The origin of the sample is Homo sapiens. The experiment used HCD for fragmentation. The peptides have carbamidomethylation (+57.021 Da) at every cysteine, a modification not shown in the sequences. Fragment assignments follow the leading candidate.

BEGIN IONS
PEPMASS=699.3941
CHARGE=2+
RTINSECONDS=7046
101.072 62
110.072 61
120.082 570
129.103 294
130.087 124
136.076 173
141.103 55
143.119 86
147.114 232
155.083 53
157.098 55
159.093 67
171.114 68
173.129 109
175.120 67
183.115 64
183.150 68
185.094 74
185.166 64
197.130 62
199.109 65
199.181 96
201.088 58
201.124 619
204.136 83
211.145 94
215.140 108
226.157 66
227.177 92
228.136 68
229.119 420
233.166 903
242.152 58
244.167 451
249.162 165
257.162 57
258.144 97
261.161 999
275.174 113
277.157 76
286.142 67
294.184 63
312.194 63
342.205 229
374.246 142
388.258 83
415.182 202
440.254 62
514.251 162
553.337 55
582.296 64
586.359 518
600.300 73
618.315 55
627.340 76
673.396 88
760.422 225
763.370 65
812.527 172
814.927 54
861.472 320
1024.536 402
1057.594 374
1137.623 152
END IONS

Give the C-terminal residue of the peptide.
Residue: lysine (K).

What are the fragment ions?
b2 261.161 | a2 233.166 | imm(F) 120.082 | y2 244.167 | y10 1024.536 | y9 861.472 | y1-H2O 129.103 | y1 147.114 | y8 760.422 | imm(Y) 136.076 | IY-CO internal 249.162 | y11 1137.623 | b3 374.246 | y1-NH3 130.087 | LP internal 211.145 | y7 673.396 | GL-CO internal 143.119 | IY internal 277.157 | LP-CO internal 183.150 | GL internal 171.114 | y2-H2O 226.157

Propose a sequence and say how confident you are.
LFIYTSGTTGLPK
Match confidence: very high, 99%

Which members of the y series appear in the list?
y1, y2, y7, y8, y9, y10 and y11.